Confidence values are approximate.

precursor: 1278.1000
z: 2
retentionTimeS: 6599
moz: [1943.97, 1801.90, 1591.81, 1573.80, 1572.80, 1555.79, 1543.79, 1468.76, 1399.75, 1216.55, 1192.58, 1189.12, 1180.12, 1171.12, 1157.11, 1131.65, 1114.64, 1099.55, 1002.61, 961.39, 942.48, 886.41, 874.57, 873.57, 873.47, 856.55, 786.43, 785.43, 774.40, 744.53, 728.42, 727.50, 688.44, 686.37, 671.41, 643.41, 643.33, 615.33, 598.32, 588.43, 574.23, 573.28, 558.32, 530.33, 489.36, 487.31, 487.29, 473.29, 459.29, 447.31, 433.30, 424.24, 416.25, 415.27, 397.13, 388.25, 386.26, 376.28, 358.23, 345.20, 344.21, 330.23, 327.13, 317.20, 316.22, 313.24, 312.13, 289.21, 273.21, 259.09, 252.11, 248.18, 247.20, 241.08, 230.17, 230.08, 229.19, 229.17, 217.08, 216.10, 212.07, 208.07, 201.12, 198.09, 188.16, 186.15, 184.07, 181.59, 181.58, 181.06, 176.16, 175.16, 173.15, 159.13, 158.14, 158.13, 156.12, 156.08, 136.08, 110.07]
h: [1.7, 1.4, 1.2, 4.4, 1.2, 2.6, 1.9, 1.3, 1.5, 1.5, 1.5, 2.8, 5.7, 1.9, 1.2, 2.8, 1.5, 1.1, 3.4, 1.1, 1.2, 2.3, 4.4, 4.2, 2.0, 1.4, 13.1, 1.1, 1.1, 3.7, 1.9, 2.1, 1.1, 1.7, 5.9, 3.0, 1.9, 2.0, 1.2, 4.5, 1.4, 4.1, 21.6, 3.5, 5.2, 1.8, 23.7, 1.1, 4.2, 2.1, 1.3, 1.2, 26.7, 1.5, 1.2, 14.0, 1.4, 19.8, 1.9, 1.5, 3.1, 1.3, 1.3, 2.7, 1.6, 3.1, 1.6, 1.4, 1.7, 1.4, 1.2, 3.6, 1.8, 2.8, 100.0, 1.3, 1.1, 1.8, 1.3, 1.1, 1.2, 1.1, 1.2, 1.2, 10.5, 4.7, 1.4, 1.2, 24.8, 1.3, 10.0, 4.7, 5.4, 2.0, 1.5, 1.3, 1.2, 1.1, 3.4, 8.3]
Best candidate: [+229.1629]-WAAIDSS[+79.9663]S[+79.9663]SEEEERVIK[+229.1629] selected as M+1 - 0.35; else [+229.1629]-WAAIDSSS[+79.9663]S[+79.9663]EEEERVIK[+229.1629] selected as M+1 - 0.25; else [+229.1629]-WAAIDSS[+79.9663]SS[+79.9663]EEEERVIK[+229.1629] selected as M+1 - 0.25
Localization is not certain.
Source protein: Eukaryotic translation initiation factor 3 subunit C (PF3D7_1206200, Q8I5Y3)
Protein positions: 40-56
Organism: Plasmodium falciparum
Measured neutral mass: 2554.185 Da (M+1 peak)
Peak labels for the leading candidate:
ion	m/z
tag ion	230.17
y1	376.28
a1	388.25
b1	416.25
a2	459.29
b2	487.29
y2	489.36
a3	530.33
b3	558.32
y3	588.43
a4	643.41
b4	671.41
y4-NH3	727.50
y4	744.53
b5	786.43
y5-NH3	856.55
b6	873.47
y5	873.57
y5 isotope	874.57
b7-H3PO4	942.48
y6	1002.61
y7-NH3	1114.64
y7	1131.65

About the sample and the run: Organism(s): Plasmodium falciparum 3D7. Sample details: strain: 3D7 DiCre PP7-HA:loxP; material: schizonts (saponin-lysed parasite pellet); medium: RPMI 1640 with Albumax II in human erythrocytes; extract: SMOAC phosphopeptide enrichment, basic reversed-phase fractionation; tmt channels: vehicle (DMSO) vs rapamycin-induced PP7 disruption, 5 each; fraction: fraction 4. The peptides come from proteins digested with trypsin. How were the spectra acquired? On Orbitrap Eclipse, using HCD.